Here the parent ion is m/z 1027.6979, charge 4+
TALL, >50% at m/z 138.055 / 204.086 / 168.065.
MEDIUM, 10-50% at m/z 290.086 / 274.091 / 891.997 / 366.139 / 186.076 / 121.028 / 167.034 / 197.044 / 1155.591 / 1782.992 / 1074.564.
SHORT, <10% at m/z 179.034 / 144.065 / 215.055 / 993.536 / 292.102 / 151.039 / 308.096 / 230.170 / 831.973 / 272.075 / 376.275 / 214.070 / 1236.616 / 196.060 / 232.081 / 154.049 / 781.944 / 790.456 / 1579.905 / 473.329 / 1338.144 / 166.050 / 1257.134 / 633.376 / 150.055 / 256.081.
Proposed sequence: [+229.1629]-FN[+2527.8577]LTEIQEK[+229.1629]
Confidence: good
Other candidates: nothing close
Chemical formula: C161[13C]8H273N21[15N]2O92
Monoisotopic mass: 4106.7600 Da
Mass error: +0.6 ppm
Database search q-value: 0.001
Neutral mass: 4106.762 Da
Order taken from the database: F1-I6, Q7-E8
Marked peaks: 376.275 is y1; 633.376 is y3; 138.055 is oxonium HexNAc fragment; 144.065 is oxonium HexNAc fragment; 168.065 is oxonium HexNAc-2H2O; 186.076 is oxonium HexNAc-H2O; 204.086 is oxonium HexNAc; 274.091 is oxonium NeuAc-H2O; 290.086 is oxonium NeuGc-H2O; 292.102 is oxonium NeuAc; 308.096 is oxonium NeuGc; 366.139 is oxonium HexHexNAc; 790.456 is Y0 2+; 891.997 is Y1 2+; 993.536 is Y2 2+; 1074.564 is Y3 2+; 1155.591 is Y4 2+; 1236.616 is Y5 2+; 1579.905 is Y0; 1782.992 is Y1; 230.170 is intact tag

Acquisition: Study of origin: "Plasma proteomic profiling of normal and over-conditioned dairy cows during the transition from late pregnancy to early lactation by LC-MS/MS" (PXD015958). Organism(s): Bos taurus. The study asks how the plasma proteome of dairy cows changes during the transition from late pregnancy to early lactation, and whether it differs between over-conditioned (high body condition score) and normal cows. Plasma from 5 cows per group at days -49, +7 and +21 relative to calving was measured by TMT 10plex quantitative proteomics, with a pooled internal standard in each plex. Recorded for this sample: strain: Holstein; material: blood plasma. Proteolytic enzyme: trypsin. Source instrument: Q Exactive Plus.